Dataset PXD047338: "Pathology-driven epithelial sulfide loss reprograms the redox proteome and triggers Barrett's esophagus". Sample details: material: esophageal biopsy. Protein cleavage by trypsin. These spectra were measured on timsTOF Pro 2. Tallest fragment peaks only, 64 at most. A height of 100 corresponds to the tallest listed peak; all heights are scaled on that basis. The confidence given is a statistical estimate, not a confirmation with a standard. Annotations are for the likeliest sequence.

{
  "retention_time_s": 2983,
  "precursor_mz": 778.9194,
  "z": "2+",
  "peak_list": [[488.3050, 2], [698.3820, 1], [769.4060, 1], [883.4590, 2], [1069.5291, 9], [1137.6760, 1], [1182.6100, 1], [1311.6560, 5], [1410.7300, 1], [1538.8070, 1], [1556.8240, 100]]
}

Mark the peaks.
488.3050 y4
698.3820 b6
769.4060 b7 +A
883.4590 b8 +N
1069.5291 b10 +AD
1182.6100 b11 +L
1311.6560 b12 +E
1410.7300 b13 +V
1556.8240 p

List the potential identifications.
VRALEEANADLEVK
Probability: 99%

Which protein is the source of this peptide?
Keratin, type I cytoskeletal 14 (KRT14, P02533), residues 133 to 146 (other genes whose proteins hold it: 3).

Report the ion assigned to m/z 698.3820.
m/z 698.3820 is assigned as b6, that is, the first 6 residues (VRALEE), charge 1+.